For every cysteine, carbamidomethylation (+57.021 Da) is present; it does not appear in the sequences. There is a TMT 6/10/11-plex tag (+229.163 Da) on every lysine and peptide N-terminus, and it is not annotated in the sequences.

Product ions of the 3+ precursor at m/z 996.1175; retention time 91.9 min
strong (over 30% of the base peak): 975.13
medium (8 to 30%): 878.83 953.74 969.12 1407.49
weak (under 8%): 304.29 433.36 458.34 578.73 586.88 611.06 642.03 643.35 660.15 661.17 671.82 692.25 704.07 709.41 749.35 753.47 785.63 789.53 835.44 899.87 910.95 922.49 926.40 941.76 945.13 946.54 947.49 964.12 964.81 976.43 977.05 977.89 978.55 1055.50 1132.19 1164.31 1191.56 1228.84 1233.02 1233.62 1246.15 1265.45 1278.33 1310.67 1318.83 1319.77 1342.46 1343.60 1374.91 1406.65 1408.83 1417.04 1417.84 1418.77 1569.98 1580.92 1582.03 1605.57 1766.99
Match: IDSFGENPTQVYGEM[Oxidation]M[Oxidation]HEQVEER
Estimated probability: 99%
Elemental formula: C123[13C]4H193N32[15N]O46S2; Theoretical neutral mass: 2985.3323 Da; Error: -0.6 ppm; Intensity explained: 22%; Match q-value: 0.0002; Source protein: Nucleolar protein 56 (PAPYR_10545, A0ABQ8UBD6); Protein positions: 1197-1219; Protein's organism: Paratrimastix pyriformis; Measured neutral mass: 2985.331 Da
Explained peaks: {"b6": 878.83, "b21²⁺": 1342.46, "y12²⁺": 785.63, "b11²⁺": 709.41, "b11": 1417.84, "b2": 458.34, "b11 iso1": 1418.77, "b10": 1318.83, "y6": 789.53, "y7": 926.40, "b18²⁺": 1164.31, "y5-NH3": 643.35, "b12": 1580.92, "y21²⁺": 1265.45, "b12 iso1": 1582.03, "y2": 304.29, "b10 iso1": 1319.77, "b14": 1766.99}

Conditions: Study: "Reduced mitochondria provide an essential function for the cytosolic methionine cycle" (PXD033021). Sample organism: Paratrimastix pyriformis. The study maps the subcellular proteome of the free-living anaerobic flagellate Paratrimastix pyriformis, which has reduced mitochondria, using LOPIT. Differential centrifugation fractions were TMT-labelled, pooled into one multiplex and split into high-pH reversed-phase fractions, to assign proteins to organelles including those of one-carbon folate metabolism. The sample: material: cells; tmt channels: differential centrifugation subcellular fractions (LOPIT). The enzyme used for digestion was trypsin. Peptides were fragmented with CID and the spectra were recorded on Orbitrap Fusion. Expect fragment mass errors of up to 0.5 m/z.